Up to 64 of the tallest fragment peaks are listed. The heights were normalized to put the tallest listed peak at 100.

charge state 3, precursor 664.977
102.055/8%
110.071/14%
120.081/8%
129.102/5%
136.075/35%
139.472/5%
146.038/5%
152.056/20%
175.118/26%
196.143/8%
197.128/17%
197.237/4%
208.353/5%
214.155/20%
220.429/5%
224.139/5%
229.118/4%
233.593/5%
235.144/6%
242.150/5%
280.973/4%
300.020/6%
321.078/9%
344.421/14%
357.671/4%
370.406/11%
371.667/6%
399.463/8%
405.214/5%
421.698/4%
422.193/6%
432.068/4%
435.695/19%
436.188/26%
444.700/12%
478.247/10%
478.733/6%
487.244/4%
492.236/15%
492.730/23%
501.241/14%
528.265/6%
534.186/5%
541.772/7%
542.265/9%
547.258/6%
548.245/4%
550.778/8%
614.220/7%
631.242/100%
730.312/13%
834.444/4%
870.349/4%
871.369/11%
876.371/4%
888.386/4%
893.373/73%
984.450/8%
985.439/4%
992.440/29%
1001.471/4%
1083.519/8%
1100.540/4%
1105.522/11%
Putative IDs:
- QLAHDGHELVYVPC[Cysteinyl]HR: 85%
- other: 15%
Calculated monoisotopic mass: 1991.9094 Da
Intensity explained: 74%
Bonds covered: 8 of 15
Protein: Glycerol-3-phosphate acyltransferase (plsB, P58130)
Position in protein: 292-307
Neutral mass: 1991.909 Da
Residues the ladder does not order: Q1-L2, A3-E8, C14-H15
Matched peaks: 102.055 immonium E; 110.071 immonium H; 136.075 immonium Y; 175.118 y1; 197.128 int(VP); 214.155 a2; 224.139 b2-H2O; 242.150 b2; 371.667 b7-NH3²⁺; 435.695 b8-H2O²⁺; 436.188 b8-NH3²⁺; 444.700 b8²⁺; 492.236 b9-H2O²⁺; 492.730 b9-NH3²⁺; 501.241 b9²⁺; 534.186 y3; 541.772 b10-H2O²⁺; 542.265 b10-NH3²⁺; 547.258 b5-H2O; 548.245 b5-NH3; 550.778 b10²⁺; 614.220 y4-NH3; 631.242 y4; 730.312 y5; 871.369 b8-NH3; 888.386 b8; 893.373 y6; 984.450 b9-NH3; 992.440 y7; 1001.471 b9; 1083.519 b10-NH3; 1100.540 b10; 1105.522 y8

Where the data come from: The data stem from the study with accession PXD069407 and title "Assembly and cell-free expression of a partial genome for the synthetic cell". Recorded for this sample: material: cell-free expression reaction (PURE system); time: 16 h at 37 °C; extract: tryptic digest. The enzyme used for digestion was trypsin. The measurements were made on Q Exactive.